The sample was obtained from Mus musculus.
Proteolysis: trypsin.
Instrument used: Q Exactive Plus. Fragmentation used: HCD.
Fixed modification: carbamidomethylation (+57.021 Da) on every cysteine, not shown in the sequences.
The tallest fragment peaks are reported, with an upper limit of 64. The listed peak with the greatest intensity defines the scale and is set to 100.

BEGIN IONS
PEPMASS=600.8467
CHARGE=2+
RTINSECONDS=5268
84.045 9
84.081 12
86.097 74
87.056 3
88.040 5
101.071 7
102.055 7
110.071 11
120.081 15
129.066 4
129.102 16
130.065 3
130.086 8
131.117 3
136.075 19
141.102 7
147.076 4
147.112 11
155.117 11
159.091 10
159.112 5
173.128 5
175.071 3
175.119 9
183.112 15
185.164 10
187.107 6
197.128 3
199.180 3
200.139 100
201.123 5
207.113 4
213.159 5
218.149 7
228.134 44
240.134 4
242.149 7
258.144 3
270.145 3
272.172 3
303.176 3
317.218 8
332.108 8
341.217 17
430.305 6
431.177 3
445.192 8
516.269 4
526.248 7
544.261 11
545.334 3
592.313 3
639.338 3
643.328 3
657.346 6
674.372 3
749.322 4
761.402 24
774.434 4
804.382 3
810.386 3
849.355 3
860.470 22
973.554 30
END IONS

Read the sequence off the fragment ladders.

The precursor is at m/z 600.8467, its charge is 2+, and its neutral mass is 1199.679 Da.

y series | from C-terminus | start H2O + H+ (19.018):
y1 147.112: +128.094 = K
y2 218.149: +71.037 = A
y3 317.218: +99.069 = V
y4 430.305: +113.087 = L/I
y6 674.372: +244.067 = possibly D + E
y7 761.402: +87.030 = S
y8 860.470: +99.068 = V
y9 973.554: +113.084 = L/I
Last y -> MH+ (whole peptide): 227.13 = possibly A + R, or L/I + N, or Q + V

Series: b; read from: N-terminus; start: a proton (1.007):
b2 228.134: +227.127 = possibly A + R, or L/I + N, or Q + V
b3 341.217: +113.083 = L/I

Partial sequence: <gap 227.127>LVS<gap 244.067>LVAK. Read L as L or I.

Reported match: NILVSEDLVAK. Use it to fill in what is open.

- NI: calculated 227.127, observed 227.127
- ED: calculated 244.070, observed 244.067
Total: 1199.676 Da calculated, 1199.679 Da from the precursor.

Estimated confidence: near certain
Peak labels: [(84.045, "imm E-H2O"), (84.081, "imm K-NH3"), (86.097, "imm L/I"), (87.056, "a1+"), (88.040, "imm D"), (102.055, "imm E"), (129.102, "y1-H2O+"), (130.086, "y1-NH3+"), (147.112, "y1+"), (159.112, "internal VS-CO"), (185.164, "internal LV-CO"), (187.107, "internal VS"), (200.139, "a2+"), (201.123, "y2-NH3+"), (213.159, "internal LV"), (218.149, "y2+"), (228.134, "b2+"), (317.218, "y3+"), (332.108, "internal SED"), (341.217, "b3+"), (430.305, "y4+"), (431.177, "internal VSED"), (445.192, "internal SEDL"), (639.338, "b6-NH3+"), (657.346, "y6-NH3+"), (674.372, "y6+"), (761.402, "y7+"), (860.470, "y8+"), (973.554, "y9+")]